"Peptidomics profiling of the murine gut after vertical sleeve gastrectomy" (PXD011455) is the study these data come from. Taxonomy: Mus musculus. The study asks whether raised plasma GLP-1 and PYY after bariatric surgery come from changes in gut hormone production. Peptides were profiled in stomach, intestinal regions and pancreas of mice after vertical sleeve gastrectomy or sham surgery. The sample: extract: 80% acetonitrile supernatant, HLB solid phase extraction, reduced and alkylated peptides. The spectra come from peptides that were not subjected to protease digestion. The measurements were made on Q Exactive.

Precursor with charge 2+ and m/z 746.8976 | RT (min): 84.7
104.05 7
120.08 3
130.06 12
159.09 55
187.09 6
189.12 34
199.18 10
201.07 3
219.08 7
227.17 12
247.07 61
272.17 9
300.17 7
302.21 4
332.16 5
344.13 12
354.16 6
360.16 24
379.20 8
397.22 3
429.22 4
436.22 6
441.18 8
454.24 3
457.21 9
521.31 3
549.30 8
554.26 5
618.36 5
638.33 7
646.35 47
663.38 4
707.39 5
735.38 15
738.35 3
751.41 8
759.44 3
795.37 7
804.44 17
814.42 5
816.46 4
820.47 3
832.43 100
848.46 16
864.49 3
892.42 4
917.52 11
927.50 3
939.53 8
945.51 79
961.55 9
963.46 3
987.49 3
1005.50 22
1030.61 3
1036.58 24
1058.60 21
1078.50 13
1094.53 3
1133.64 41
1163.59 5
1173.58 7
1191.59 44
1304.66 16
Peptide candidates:
1. MDIPPPSGPLWILG: 99%
Modifications: none
Elemental formula: C71H109N15O18S
Theoretical neutral mass: 1491.7796 Da
Precursor error: +0.7 ppm
Intensity explained: 52%
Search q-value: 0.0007
Neutral mass: 1491.781 Da
Order not fixed by the main ion series: M1-D2, P6-S7, L13-G14
Identified fragments:
104.05 7 Imm-M
120.08 3 ?
130.06 12 ?
159.09 55 Imm-W
187.09 6 ?
189.12 34 y2
199.18 10 IL-CO internal
201.07 3 ?
219.08 7 a2
227.17 12 IL internal
247.07 61 b2
272.17 9 LW-CO internal
300.17 7 LW internal
302.21 4 y3
332.16 5 a3
344.13 12 ?
354.16 6 ?
360.16 24 b3
379.20 8 PPPS internal
397.22 3 PLW internal
429.22 4 a4
436.22 6 PPPSG internal
441.18 8 ?
454.24 3 GPLW internal
457.21 9 b4
521.31 3 ?
549.30 8 PPSGPL internal
554.26 5 b5
618.36 5 ?
638.33 7 PSGPLW internal
646.35 47 ?
663.38 4 ?
707.39 5 ?
735.38 15 ?
738.35 3 b7
751.41 8 ?
759.44 3 ?
795.37 7 b8
804.44 17 ?
814.42 5 ?
816.46 4 ?
820.47 3 ?
832.43 100 ?
848.46 16 ?
864.49 3 ?
892.42 4 b9
917.52 11 ?
927.50 3 ?
939.53 8 y9
945.51 79 ?
961.55 9 ?
963.46 3 ?
987.49 3 b10-H2O
1005.50 22 b10
1030.61 3 ?
1036.58 24 y10
1058.60 21 ?
1078.50 13 ?
1094.53 3 ?
1133.64 41 y11
1163.59 5 a11
1173.58 7 b11-H2O
1191.59 44 b11
1304.66 16 b12